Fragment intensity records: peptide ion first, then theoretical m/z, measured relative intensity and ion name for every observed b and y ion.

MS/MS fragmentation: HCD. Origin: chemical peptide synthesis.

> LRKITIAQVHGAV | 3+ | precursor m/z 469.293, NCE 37
{118.086, 39} = y_1
{189.123, 11} = y_2
{256.189, 11} = b_4(2+)
{270.192, 24} = b_2
{306.713, 11} = b_5(2+)
{363.255, 5} = b_6(2+)
{383.204, 100} = y_4
{398.287, 53} = b_3
{398.774, 5} = b_7(2+)
{462.803, 16} = b_8(2+)
{482.272, 26} = y_5
{511.371, 32} = b_4
{512.337, 18} = b_9(2+)
{580.867, 5} = b_10(2+)
{609.378, 18} = b_11(2+)
{610.331, 11} = y_6
{681.368, 53} = y_7
{725.503, 8} = b_6
{794.452, 5} = y_8
{796.540, 5} = b_7
{924.599, 13} = b_8
{1023.667, 8} = b_9

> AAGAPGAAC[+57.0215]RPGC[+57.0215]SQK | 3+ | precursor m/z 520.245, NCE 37
{143.081, 32} = b_2
{147.113, 8} = y_1
{200.103, 73} = b_3
{271.140, 9} = b_4
{275.171, 2} = y_2
{362.203, 4} = y_3
{496.724, 3} = y_8(2+)
{522.234, 1} = y_4
{532.242, 6} = y_9(2+)
{567.761, 10} = y_10(2+)
{579.255, 1} = y_5
{596.271, 37} = y_11(2+)
{644.798, 100} = y_12(2+)
{676.308, 14} = y_6
{680.316, 3} = y_13(2+)
{708.827, 6} = y_14(2+)
{744.346, 2} = y_15(2+)
{832.409, 4} = y_7
{992.440, 10} = y_8
{1063.477, 12} = y_9
{1134.514, 6} = y_10
{1191.536, 17} = y_11
{1288.589, 3} = y_12

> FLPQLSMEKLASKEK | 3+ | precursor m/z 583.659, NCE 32
{147.113, 6} = y_1
{261.160, 17} = b_2
{276.155, 5} = y_2
{338.205, 2} = y_6(2+)
{402.253, 2} = y_7(2+)
{404.250, 2} = y_3
{491.282, 18} = y_4
{532.294, 1} = y_9(2+)
{562.320, 12} = y_5
{575.810, 5} = y_10(2+)
{632.352, 16} = y_11(2+)
{675.404, 10} = y_6
{696.382, 10} = y_12(2+)
{744.908, 100} = y_13(2+)
{801.450, 2} = y_14(2+)
{803.499, 4} = y_7
{932.541, 3} = y_8
{1063.582, 3} = y_9
{1150.614, 7} = y_10
{1263.698, 9} = y_11

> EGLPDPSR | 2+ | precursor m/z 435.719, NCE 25
{175.119, 1} = y_1
{187.071, 23} = b_2
{286.145, 91} = y_5(2+)
{300.155, 9} = b_3
{342.687, 7} = y_6(2+)
{359.204, 54} = y_3
{474.231, 10} = y_4
{571.283, 100} = y_5
{684.367, 1} = y_6
{741.389, 2} = y_7

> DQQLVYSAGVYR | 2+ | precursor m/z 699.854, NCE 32
{175.119, 7} = y_1
{244.093, 42} = b_2
{338.182, 7} = y_2
{372.151, 58} = b_3
{437.251, 2} = y_3
{485.235, 27} = b_4
{494.272, 12} = y_4
{565.309, 13} = y_5
{584.304, 4} = b_5
{652.341, 33} = y_6
{815.405, 100} = y_7
{914.473, 68} = y_8
{1027.557, 36} = y_9
{1155.616, 17} = y_10

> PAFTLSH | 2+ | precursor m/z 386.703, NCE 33
{156.077, 100} = y_1
{169.097, 27} = b_2
{243.109, 45} = y_2
{316.166, 5} = b_3
{356.193, 10} = y_3
{417.213, 3} = b_4
{457.241, 10} = y_4
{604.309, 9} = y_5
{617.329, 2} = b_6
{675.346, 9} = y_6